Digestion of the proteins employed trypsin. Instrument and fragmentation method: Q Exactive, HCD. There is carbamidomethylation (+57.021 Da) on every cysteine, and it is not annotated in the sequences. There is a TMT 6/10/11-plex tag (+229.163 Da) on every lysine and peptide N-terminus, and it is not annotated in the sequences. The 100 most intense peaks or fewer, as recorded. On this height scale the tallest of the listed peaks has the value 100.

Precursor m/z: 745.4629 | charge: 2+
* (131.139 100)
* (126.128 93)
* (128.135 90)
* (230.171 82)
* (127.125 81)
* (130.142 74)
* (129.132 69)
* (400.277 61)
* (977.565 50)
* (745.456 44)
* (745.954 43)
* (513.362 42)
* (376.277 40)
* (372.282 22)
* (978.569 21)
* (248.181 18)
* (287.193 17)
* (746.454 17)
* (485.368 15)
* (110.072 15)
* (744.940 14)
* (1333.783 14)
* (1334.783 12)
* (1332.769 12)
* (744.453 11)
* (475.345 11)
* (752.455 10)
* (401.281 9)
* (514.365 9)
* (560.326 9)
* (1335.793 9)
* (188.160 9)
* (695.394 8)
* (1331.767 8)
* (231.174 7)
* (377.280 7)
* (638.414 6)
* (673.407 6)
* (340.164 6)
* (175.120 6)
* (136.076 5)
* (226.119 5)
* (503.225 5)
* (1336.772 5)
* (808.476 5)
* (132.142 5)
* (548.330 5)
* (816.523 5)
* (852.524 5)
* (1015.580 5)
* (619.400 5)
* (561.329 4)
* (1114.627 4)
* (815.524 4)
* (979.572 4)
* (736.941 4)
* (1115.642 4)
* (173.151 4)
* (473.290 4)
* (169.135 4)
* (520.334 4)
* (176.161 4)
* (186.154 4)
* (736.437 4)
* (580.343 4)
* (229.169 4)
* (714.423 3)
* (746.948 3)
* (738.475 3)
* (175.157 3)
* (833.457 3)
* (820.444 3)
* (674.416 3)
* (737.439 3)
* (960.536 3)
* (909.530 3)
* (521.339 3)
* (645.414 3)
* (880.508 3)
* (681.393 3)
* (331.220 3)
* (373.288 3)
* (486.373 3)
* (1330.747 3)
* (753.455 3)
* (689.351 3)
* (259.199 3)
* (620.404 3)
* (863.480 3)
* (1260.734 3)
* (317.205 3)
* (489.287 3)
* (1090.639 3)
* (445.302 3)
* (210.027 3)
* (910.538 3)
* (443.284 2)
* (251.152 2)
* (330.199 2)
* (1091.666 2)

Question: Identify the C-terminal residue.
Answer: Lysine, K.

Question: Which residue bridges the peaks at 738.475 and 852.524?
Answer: The peaks are 114.049 apart, matching asparagine (N) with residue mass 114.043.

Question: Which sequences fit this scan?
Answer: GLIPQNYVK [confident]

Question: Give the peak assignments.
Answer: 126.128 -> reporter; 127.125 -> reporter; 128.135 -> reporter; 129.132 -> reporter; 130.142 -> reporter; 131.139 -> reporter; 132.142 -> reporter 13C; 136.076 -> immonium Y; 226.119 -> int. PQ; 230.171 -> intact tag; 231.174 -> intact tag 13C; 259.199 -> a1; 287.193 -> b1; 340.164 -> int. PQN; 372.282 -> a2; 373.288 -> a2 13C; 376.277 -> y1; 377.280 -> y1 13C; 400.277 -> b2; 401.281 -> b2 13C; 475.345 -> y2; 485.368 -> a3; 486.373 -> a3 13C; 489.287 -> y6 2+; 503.225 -> int. PQNY; 513.362 -> b3; 514.365 -> b3 13C; 620.404 -> y3-H2O; 638.414 -> y3; 736.941 -> p-NH3 2+; 737.439 -> p-NH3 2+ 13C; 738.475 -> b5; 752.455 -> y4; 753.455 -> y4 13C; 852.524 -> b6; 863.480 -> y5-NH3; 880.508 -> y5; 960.536 -> y6-NH3; 977.565 -> y6; 978.569 -> y6 13C; 979.572 -> y6 13C2; 1015.580 -> b7; 1090.639 -> y7

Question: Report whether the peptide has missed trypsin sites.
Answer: No.

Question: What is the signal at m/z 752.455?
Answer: The identity of the m/z 752.455 peak is y4: the last 4 residues (NYVK), charge 1+.

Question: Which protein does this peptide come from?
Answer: Rho GTPase-activating protein 10 (ARHGAP10, A1A4S6), residues 776 to 784.

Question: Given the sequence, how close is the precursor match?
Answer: Using the theoretical m/z of 745.4608, one obtains an error of +2.9 ppm.